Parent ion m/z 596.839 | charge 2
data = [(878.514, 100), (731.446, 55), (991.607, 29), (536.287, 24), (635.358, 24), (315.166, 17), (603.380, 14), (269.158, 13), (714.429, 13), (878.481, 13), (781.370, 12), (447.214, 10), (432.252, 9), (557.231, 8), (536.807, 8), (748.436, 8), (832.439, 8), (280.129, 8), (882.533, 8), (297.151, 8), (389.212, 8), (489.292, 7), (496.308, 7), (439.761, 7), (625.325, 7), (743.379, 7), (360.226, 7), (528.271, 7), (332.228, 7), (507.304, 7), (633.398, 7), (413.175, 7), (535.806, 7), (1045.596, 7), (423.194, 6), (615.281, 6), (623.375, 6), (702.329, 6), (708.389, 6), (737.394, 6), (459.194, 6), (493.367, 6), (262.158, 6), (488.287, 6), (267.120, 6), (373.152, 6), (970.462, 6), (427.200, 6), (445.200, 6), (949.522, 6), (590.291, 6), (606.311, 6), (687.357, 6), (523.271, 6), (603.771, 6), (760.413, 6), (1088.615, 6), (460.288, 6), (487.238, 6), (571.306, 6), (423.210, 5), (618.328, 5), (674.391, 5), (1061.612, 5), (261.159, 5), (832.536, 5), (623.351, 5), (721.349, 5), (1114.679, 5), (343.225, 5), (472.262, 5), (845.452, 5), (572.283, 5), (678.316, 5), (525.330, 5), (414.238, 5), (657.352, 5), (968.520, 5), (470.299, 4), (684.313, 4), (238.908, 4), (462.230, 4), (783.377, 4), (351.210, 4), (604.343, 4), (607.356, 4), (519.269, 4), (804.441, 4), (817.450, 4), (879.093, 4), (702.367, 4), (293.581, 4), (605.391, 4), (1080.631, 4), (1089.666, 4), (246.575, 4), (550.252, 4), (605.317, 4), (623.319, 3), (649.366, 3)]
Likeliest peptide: NSIFQFLVPK, probability 95%
PTMs: none; Matched intensity: 40%; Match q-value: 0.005; Observed mass: 1191.663 Da; Specificity: one end was not made by the enzyme; Order not shown by the fragments: N1-S2, F6-V8, P9-K10
Fragment annotation: 603.38 = y5 | 731.45 = y6 | 878.51 = y7 | 439.76 = y7²⁺ | 991.61 = y8 | 496.31 = y8²⁺ | 315.17 = b3 | 462.23 = b4 | 590.29 = b5 | 949.52 = b8 | 714.43 = y6-NH3 | 1061.61 = y9-NH3 | 297.15 = b3-H2O | 445.20 = b4-NH3 | 572.28 = b5-H2O | 832.44 = b7-H2O | 360.23 = int. FLV | 488.29 = int. QFLV | 536.29 = int. IFQF

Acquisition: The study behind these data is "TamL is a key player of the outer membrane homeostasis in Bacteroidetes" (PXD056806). The sample material stems from Flavobacterium johnsoniae. Proteolysis: trypsin. Note that the instrument was timsTOF Pro.